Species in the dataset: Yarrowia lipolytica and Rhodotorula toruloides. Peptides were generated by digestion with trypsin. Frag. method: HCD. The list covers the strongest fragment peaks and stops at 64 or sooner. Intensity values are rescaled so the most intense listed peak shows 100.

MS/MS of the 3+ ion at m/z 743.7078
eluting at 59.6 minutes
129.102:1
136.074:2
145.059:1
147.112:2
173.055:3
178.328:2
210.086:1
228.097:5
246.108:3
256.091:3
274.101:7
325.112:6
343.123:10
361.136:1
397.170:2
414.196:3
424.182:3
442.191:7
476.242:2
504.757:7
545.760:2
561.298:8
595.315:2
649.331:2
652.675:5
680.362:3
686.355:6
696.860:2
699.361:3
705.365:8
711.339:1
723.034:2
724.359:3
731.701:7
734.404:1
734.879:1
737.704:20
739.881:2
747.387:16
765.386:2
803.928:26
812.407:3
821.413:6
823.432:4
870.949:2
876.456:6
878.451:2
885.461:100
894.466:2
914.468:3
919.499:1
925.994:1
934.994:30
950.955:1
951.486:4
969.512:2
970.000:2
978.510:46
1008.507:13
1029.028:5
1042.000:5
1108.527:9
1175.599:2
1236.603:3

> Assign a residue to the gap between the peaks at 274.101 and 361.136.
The residue matching the gap of 87.035 is serine (S), residue mass 87.032.

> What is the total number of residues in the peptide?
The peptide is 20 residues long.

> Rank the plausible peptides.
DGTSVYITRDIGGAVERYEK - 99%

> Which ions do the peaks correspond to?
129.102 → y1-H2O
136.074 → imm Y
145.059 → a2
147.112 → y1
173.055 → b2
246.108 → a3
256.091 → b3-H2O
274.101 → b3
343.123 → b4-H2O
361.136 → b4
442.191 → b5-H2O
476.242 → y8++
504.757 → y9++
545.760 → b10-H2O++
561.298 → y10++
595.315 → y4
652.675 → y17+++
686.355 → y18+++
696.860 → y12++
705.365 → y19+++
724.359 → y5
737.704 → precursor-H2O+++
747.387 → y13++
803.928 → y14++
823.432 → y6
876.456 → y7-H2O
885.461 → y15++
894.466 → y7
925.994 → y16-H2O++
934.994 → y16++
951.486 → y8
969.512 → y17-H2O++
970.000 → y17-NH3++
978.510 → y17++
1008.507 → y9
1029.028 → y18++
1042.000 → b19++
1108.527 → b10
1236.603 → y11